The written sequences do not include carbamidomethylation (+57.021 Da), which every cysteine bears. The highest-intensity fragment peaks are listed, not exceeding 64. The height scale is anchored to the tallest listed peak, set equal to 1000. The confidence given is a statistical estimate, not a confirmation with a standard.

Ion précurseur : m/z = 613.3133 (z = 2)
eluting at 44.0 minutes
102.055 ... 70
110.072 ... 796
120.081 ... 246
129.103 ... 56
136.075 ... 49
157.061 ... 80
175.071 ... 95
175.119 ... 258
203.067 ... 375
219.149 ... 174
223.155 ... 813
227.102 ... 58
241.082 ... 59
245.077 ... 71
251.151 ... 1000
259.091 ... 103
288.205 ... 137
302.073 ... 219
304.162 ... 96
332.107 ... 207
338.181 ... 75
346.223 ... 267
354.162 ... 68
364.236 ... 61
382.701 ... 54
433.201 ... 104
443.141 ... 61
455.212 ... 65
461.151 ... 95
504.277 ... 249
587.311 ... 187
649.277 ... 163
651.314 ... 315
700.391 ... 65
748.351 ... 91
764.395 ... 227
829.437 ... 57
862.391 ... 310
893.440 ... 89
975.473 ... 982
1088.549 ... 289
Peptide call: HLLNVTDEER (prob. 99%)
Modifications: none
Chemical formula: C51H84N16O19
Monoisotopic mass: 1224.6099 Da
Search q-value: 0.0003
Neutral mass: 1224.612 Da
Residues the ladder does not order: T6-D7
Fragment assignments: 102.055 -> E immonium, 110.072 -> H immonium, 175.119 -> y1, 223.155 -> a2, 241.082 -> internal EE-H2O, 245.077 -> internal DE, 251.151 -> b2, 259.091 -> internal EE, 304.162 -> y2, 346.223 -> b3-H2O, 364.236 -> b3, 433.201 -> y3, 649.277 -> y5, 748.351 -> y6, 862.391 -> y7, 975.473 -> y8, 1088.549 -> y9

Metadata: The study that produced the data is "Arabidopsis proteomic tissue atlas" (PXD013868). Sample origin: Arabidopsis thaliana. The proteins were cleaved with trypsin. Measured on Q Exactive HF (HCD).